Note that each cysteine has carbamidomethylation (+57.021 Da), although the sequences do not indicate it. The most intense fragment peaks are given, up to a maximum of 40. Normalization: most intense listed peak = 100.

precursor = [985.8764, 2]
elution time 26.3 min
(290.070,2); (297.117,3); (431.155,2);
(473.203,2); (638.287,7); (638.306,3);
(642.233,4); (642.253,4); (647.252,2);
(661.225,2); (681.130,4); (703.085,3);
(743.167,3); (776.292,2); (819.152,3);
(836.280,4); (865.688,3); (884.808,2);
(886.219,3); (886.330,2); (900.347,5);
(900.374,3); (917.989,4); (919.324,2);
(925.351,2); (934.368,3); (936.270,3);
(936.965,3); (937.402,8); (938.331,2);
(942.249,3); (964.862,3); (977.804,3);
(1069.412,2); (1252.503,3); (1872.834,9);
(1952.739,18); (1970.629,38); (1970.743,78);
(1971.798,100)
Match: QTGGEEGDGASGYDAY(ph)WK
Certainty: toss-up, 50%
Close rivals: QTGGEEGDGASGY(ph)DAYWK (long shot, 5%)
Measured neutral mass: 1969.738 Da
Explained peaks (first sequence): b5 at 473.203, b7-17 at 642.233, y4 at 647.252, y6 at 925.351, y8 at 1069.412, prec at 1970.743

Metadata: In terms of species, the sample is from Homo sapiens. The sample: strain: HEK293T; material: cell lysate; extract: TiO2 phosphopeptide enrichment. Protein digestion was performed with trypsin.